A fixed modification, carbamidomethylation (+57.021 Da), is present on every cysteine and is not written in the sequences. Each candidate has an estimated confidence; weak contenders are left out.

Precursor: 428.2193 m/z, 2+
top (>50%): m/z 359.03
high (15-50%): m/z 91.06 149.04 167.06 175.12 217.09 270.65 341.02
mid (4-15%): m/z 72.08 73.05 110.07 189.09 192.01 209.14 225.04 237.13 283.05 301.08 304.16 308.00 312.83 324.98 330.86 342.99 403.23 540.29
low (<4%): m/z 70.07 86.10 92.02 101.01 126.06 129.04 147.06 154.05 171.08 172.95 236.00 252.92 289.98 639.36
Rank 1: SEVDHLR
Reliability: 0.95
Molecular formula: C35H58N12O13 | Calculated monoisotopic mass: 854.4246 Da | Error: -0.7 ppm | Intensity explained: 18% | Bonds covered: 3 of 6 | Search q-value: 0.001 | Stretches of unproven order: S1-E2, D4-L6
Peaks accounted for: 72.08 imm. V; 86.10 imm. L/I; 110.07 imm. H; 175.12 y1; 189.09 a2; 270.65 y4^2; 540.29 y4; 639.36 y5

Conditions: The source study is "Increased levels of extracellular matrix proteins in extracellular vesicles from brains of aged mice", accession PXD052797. Taxonomy: Mus musculus. Sample details: strain: C57BL/6J; material: brain extracellular vesicles. The proteins were cleaved with trypsin. Note that the instrument was Q Exactive HF.